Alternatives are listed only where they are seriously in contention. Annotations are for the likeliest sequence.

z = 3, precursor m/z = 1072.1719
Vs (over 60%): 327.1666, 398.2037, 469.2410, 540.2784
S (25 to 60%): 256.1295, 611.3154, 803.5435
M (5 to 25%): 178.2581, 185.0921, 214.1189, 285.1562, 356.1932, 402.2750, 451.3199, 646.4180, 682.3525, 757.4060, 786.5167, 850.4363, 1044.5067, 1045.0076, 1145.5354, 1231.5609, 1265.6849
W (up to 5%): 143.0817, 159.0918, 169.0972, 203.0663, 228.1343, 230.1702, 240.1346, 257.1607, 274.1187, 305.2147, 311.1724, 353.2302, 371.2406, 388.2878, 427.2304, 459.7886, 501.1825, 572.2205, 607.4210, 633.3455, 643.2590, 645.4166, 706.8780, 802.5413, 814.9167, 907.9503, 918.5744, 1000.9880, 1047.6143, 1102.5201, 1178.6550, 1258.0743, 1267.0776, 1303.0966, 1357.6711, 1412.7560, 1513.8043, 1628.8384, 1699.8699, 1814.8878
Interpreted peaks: y(1) +K[+304.2071] = 451.3199; y(2) +R = 607.4210; y(4) +PV = 803.5435; y(4) 2+ = 402.2750; y(5) +D = 918.5744; y(5) 2+ = 459.7886; y(6) +E = 1047.6143; y(7) +M = 1178.6550; y(8) +S = 1265.6849; y(8) 2+ = 633.3455; y(9) +F = 1412.7560; y(9) 2+ = 706.8780; y(10) +T = 1513.8043; y(10) 2+ = 757.4060; y(11) +D = 1628.8384; y(11) 2+ = 814.9167; y(12) +A = 1699.8699; y(12) 2+ = 850.4363; y(13) +D = 1814.8878; y(13) 2+ = 907.9503; y(14) 2+ +W = 1000.9880; y(15) 2+ +S = 1044.5067; y(17) 2+ +SD = 1145.5354; y(19) 2+ +GD = 1231.5609; y(20) 2+ +A = 1267.0776; b(2) +[+42.0106]-AA = 185.0921; b(3) +A = 256.1295; b(4) +A = 327.1666; b(5) +A = 398.2037; b(6) +A = 469.2410; b(7) +A = 540.2784; b(8) +A = 611.3154; b(9) +A = 682.3525; y(4)-NH3 = 786.5167; y(20)-H2O 2+ = 1258.0743; a(3) = 228.1343; internal AA = 143.0817; internal DS = 203.0663; internal AAA = 214.1189; internal SW = 274.1187; internal AAAA = 285.1562; internal PVR = 353.2302; imm W = 159.0918; tag ion = 305.2147; y(15) 2+ isotope = 1045.0076
Likeliest peptide: [+42.0106]-AAAAAAAAAAGDSDSWDADTFSMEDPVRK[+304.2071]
Assignment confidence: 99%
Share of listed intensity explained: 92% | Residues whose order the peaks leave open: A1-A2, G11-D12, S13-D14, P26-V27

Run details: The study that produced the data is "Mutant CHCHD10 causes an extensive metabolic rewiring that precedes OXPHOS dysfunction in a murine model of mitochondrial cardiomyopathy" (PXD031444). Sample origin: Mus musculus. Sample conditions: material: heart. Digestion was done with trypsin. The peptide ions were fragmented by HCD; the mass spectrometer was Orbitrap Fusion Lumos.